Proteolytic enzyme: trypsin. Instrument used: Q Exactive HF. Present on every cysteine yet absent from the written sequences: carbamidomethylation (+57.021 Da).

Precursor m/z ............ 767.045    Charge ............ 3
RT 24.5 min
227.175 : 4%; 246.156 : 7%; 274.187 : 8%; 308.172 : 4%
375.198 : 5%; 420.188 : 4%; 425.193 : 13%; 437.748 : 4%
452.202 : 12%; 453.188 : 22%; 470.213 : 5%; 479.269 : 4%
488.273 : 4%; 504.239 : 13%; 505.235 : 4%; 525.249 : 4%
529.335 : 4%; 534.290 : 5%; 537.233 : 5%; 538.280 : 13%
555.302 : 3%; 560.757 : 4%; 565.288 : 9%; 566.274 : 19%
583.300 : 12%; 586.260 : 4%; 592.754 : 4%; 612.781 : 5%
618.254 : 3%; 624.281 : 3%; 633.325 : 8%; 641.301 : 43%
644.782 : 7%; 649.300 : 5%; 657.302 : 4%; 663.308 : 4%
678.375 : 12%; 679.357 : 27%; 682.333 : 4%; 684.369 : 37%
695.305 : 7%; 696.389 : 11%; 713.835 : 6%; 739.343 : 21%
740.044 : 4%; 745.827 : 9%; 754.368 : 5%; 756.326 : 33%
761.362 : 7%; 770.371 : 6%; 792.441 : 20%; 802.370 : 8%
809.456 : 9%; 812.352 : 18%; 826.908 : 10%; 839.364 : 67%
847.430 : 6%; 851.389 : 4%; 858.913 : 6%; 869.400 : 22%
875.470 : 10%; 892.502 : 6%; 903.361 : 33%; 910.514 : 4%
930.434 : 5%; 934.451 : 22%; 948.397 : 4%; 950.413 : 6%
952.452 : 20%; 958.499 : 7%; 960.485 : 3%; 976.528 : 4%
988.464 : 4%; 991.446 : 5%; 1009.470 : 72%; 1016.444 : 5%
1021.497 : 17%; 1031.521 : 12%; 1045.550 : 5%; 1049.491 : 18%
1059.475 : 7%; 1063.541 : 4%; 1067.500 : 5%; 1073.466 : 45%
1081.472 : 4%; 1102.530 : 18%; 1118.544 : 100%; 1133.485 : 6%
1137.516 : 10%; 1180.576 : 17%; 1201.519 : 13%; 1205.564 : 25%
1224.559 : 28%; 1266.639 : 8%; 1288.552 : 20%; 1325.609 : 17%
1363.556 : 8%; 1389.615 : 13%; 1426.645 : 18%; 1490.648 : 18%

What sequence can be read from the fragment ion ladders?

The precursor ion at m/z 767.045 carries charge 3+, so its neutral mass is 2298.113 Da.

y ladder as read from the C-terminus, with water plus a proton (19.018) as the base:
y2 246.156: +227.138 = a mass that would fit A + R, or L/I + N, or Q + V
y3 375.198: +129.042 = E
y4 504.239: +129.041 = E
y5 641.301: +137.062 = H
y6 756.326: +115.025 = D
y7 903.361: +147.035 = M(+15.99)
y8 1016.444: +113.083 = L/I
y9 1073.466: +57.022 = G
y10 1201.519: +128.053 = Q
y11 1288.552: +87.033 = S
y12 1389.615: +101.063 = T
y13 1490.648: +101.033 = T
Going from the last y ion to the whole peptide (MH+): 808.47 = a gap (residues unknown)

The b series is read from the N-terminus and starts from a proton (1.007):
b 470.213: +469.206 = a gap (residues unknown)
b 583.300: +113.087 = L/I
b 696.389: +113.089 = L/I
b 809.456: +113.067 = L/I
b 910.514: +101.058 = T

Partial sequence: {469.206}LLLTTSQGLM[Oxidation]DHEE{227.138}. L stands for leucine or isoleucine, which have the same mass.

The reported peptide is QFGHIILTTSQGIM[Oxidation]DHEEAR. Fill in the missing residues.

469.206 = QFGH (calculated 469.207)
227.138 = AR (calculated 227.138)
The peptide's calculated mass is 2298.106 Da.

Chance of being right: 0.99
Assigned peaks: y2 at 246.16, int GHI at 308.17, y3 at 375.20, b4-H2O at 452.20, b4-NH3 at 453.19, b4 at 470.21, y4 at 504.24, y9-CH4SO(2+) at 505.24, y9(2+) at 537.23, a5 at 555.30, b5-H2O at 565.29, b5-NH3 at 566.27, b5 at 583.30, y10-NH3(2+) at 592.75, y11-CH4SO(2+) at 612.78, y5-NH3 at 624.28, b12-H2O(2+) at 633.33, y5 at 641.30, y11(2+) at 644.78, y12-CH4SO(2+) at 663.31, b6-H2O at 678.38, b6-NH3 at 679.36, y12(2+) at 695.31, b6 at 696.39, y13-CH4SO(2+) at 713.84, y13(2+) at 745.83, y6 at 756.33, precursor-NH3(3+) at 761.36, y14-CH4SO(2+) at 770.37, b7-NH3 at 792.44, y14(2+) at 802.37, b7 at 809.46, y15-CH4SO(2+) at 826.91, y7-CH4SO at 839.36, y15(2+) at 858.91, b8-H2O at 892.50, y7 at 903.36, b8 at 910.51, y8-CH4SO at 952.45, y9-CH4SO at 1009.47, y8 at 1016.44, y9 at 1073.47, y10 at 1201.52, y11-CH4SO at 1224.56, b12-NH3 at 1266.64, y11 at 1288.55, y12-CH4SO at 1325.61, y12 at 1389.62, y13-CH4SO at 1426.65, y13 at 1490.65